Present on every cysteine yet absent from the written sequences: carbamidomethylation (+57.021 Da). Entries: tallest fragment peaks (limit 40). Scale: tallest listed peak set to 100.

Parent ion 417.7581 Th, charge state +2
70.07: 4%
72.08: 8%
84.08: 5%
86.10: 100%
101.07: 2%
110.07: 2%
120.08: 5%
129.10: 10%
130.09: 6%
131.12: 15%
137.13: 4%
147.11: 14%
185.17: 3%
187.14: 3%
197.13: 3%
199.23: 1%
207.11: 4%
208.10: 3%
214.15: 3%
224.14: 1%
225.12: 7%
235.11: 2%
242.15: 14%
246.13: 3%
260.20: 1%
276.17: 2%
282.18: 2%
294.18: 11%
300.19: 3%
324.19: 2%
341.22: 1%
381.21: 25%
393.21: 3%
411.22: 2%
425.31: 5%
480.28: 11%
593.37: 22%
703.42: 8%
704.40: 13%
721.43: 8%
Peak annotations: 147.11: y1 +K, 294.18: y2 +F, 381.21: y3 +S, 480.28: y4 +V, 593.37: y5 +L, 721.43: y6 +Q, 242.15: b2 +IQ, 129.10: y1-H2O, 130.09: y1-NH3, 276.17: y2-H2O, 703.42: y6-H2O, 704.40: y6-NH3, 224.14: b2-H2O, 225.12: b2-NH3, 214.15: a2, 207.11: internal-SF-CO, 235.11: internal-SF, 282.18: internal-LVS-H2O, 300.19: internal-LVS, 341.22: internal-QLV, 72.08: imm(V), 84.08: imm(K-NH3), 86.10: imm(L/I), 101.07: imm(Q), 120.08: imm(F)
Interpretation: IQLVSFK
Estimated confidence: 0.99
Mods: none; Formula: C40H67N9O10; Precursor error: +0.7 ppm; Explained intensity: 84%; Backbone bonds with an ion: 6 of 6; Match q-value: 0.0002; From protein: PASTA domain protein (FUT82_08320, A0A0B7GVH5); Location: 291-297; Observed mass: 833.502 Da; Residues whose order the peaks leave open: none

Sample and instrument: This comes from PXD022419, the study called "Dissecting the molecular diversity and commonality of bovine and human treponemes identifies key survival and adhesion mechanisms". Experimental condition: organism: Treponema phagedenis; material: cell pellet. Enzyme used for proteolysis: trypsin. Note that the instrument was Q Exactive.